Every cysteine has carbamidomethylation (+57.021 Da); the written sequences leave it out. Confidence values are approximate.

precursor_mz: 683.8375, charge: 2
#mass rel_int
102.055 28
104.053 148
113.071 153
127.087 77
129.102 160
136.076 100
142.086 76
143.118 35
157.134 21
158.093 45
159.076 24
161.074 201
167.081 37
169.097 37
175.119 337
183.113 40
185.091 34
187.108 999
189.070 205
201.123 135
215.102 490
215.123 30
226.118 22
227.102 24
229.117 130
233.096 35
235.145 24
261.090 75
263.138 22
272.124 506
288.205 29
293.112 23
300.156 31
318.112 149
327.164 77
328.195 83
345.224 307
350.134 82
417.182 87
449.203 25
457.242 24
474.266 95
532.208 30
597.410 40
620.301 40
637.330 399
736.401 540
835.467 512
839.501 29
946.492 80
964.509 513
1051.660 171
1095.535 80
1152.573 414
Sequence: DVGMEVVYEGIR (prob. 99%)
PTMs: none
Molecular formula: C59H95N15O20S
Precursor mass error: +0.4 ppm
Share of listed intensity explained: 86%
Cleavages seen: 10 of 11
From protein: Methylmalonyl-CoA mutase large subunit (HYPDE_23653, N0B7A2)
Position in protein: 563-574
Order not shown by the fragments: D1-V2
Fragment assignments:
- imm(E), 102.055
- imm(M), 104.053
- imm(Y), 136.076
- y1-17, 158.093
- internal GM-28, 161.074
- y1, 175.119
- a2, 187.108
- internal GM, 189.070
- internal EV-28, 201.123
- b2, 215.102
- internal EV, 229.117
- internal ME-28, 233.096
- internal VY-28, 235.145
- internal ME, 261.090
- internal VY, 263.138
- b3, 272.124
- y2, 288.205
- internal YE, 293.112
- internal EGI, 300.156
- internal GME, 318.112
- y3-17, 328.195
- y3, 345.224
- internal YEG, 350.134
- internal VGME, 417.182
- internal VYEG, 449.203
- y4-17, 457.242
- y4, 474.266
- b5, 532.208
- y5-17, 620.301
- y5, 637.330
- y6, 736.401
- y7, 835.467
- y8-18, 946.492
- y8, 964.509
- y10, 1152.573

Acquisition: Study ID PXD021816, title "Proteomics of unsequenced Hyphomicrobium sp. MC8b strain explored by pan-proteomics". Sample from Hyphomicrobium sp. MC8b. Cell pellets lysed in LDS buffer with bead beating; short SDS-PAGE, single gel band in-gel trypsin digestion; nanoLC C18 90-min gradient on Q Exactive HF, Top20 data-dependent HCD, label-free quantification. For digestion, trypsin was used. Instrument | Q Exactive HF.